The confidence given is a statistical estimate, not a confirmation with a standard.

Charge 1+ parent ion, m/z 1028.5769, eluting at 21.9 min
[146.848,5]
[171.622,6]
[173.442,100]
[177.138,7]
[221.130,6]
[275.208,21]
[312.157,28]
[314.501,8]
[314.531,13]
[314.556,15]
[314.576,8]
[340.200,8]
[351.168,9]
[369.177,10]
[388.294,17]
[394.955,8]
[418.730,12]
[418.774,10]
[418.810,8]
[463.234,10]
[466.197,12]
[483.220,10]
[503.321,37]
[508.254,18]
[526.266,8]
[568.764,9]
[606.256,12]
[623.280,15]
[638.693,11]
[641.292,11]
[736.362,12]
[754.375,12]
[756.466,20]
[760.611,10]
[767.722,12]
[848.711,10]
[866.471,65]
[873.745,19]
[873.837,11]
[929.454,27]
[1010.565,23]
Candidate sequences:
* GTNGPVDLKK (0.90)
PTMs: none
Elemental formula: C44H77N13O15
Theoretical neutral mass: 1027.5662 Da
Share of listed intensity explained: 35%
Backbone bonds with an ion: 4 of 9
Source protein: Caspase-3 (CASP3, P42574)
Protein positions: 129-138
Protein's organism: Homo sapiens
Peak identities: 275.208: y2; 388.294: y3; 503.321: y4; 756.466: y7; 526.266: b6; 641.292: b7; 754.375: b8; 508.254: b6-H2O; 623.280: b7-H2O; 736.362: b8-H2O; 1010.565: precursor-H2O; 312.157: internal-PVD; 369.177: internal-GPVD

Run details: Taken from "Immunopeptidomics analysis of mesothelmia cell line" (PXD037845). The biological source of the sample is Homo sapiens. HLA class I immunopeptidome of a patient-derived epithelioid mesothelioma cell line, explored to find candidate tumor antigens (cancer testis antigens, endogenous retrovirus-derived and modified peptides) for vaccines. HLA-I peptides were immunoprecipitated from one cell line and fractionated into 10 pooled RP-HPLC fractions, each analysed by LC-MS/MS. Enzyme: none (no digestion step). MS instrument: Orbitrap Fusion.